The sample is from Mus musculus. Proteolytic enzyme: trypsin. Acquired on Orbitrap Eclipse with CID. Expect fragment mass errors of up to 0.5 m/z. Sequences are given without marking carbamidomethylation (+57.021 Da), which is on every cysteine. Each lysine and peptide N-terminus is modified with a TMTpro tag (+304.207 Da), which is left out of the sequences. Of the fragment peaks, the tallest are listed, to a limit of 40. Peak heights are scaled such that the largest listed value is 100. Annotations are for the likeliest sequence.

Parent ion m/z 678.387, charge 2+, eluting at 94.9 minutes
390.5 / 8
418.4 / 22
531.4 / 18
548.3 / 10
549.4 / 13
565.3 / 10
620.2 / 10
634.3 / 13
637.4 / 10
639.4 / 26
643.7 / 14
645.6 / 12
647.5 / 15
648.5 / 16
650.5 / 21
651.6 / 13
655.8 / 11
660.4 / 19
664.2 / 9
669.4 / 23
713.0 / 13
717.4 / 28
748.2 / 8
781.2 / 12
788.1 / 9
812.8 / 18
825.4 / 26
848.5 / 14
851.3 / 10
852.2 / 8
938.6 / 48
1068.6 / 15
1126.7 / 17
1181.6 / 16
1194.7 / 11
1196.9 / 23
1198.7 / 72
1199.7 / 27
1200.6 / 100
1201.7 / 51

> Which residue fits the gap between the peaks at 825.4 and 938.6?
The gap is 113.2, which matches leucine or isoleucine (L/I), residue mass 113.1.

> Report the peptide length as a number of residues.
Peptide length = 9 residues.

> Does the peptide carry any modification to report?
No modifications to list.

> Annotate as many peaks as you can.
y5 at 639.4; y7 +GE at 825.4; y8 +I at 938.6; b1 +L at 418.4; b2 +I at 531.4; b4 +GE at 717.4; b5 +M at 848.5; b7 +YG at 1068.6; b8 +L at 1181.6; a1 at 390.5; parent-H2O(2+) at 669.4

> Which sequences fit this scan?
#1 LIGEMYGLR: 99%

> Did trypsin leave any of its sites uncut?
No missed sites.

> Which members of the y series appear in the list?
y5, y7 and y8.